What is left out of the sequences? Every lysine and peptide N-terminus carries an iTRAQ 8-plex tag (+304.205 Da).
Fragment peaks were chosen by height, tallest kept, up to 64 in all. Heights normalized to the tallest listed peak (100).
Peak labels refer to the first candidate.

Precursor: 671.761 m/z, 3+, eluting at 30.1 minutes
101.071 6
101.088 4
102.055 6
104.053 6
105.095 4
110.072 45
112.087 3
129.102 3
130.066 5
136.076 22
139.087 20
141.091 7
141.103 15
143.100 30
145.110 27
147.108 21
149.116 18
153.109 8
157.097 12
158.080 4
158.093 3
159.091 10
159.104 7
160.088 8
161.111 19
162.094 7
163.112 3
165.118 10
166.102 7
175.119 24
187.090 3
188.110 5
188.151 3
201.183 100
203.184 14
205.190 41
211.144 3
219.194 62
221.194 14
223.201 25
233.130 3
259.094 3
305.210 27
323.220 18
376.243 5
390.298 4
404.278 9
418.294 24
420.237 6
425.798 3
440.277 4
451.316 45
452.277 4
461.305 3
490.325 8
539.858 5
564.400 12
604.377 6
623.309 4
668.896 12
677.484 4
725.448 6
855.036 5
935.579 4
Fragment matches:
451.316 → y(1) +K
564.400 → y(2) +I
677.484 → y(3) +L
935.579 → y(5) +EE
418.294 → b(1) +L
425.798 → b(2)++ +K
490.325 → b(3)++ +E
539.858 → b(4)++ +V
604.377 → b(5)++ +E
668.896 → b(6)++ +E
725.448 → b(7)++ +L
390.298 → a(1)
102.055 → imm. E
305.210 → whole tag
Hits: {"LKEVEELIK": 0.99}
PTMs: only the fixed ones
Molecular formula: C71[13C]21H161N20[15N]3O25
Matched intensity: 19%
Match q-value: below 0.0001
Order taken from the database: none

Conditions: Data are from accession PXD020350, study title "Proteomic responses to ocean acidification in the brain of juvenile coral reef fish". Source organism: Acanthochromis polyacanthus. Recorded for this sample: material: whole brain; time: juvenile, 5 weeks old; extract: protein, tryptic peptides, SCX fractionated; mixed channels: control and elevated CO2 (short-term, long-term, inter-generational) for sensitive and tolerant parental phenotypes. The proteins were cleaved with trypsin. Instrument used: Q Exactive HF.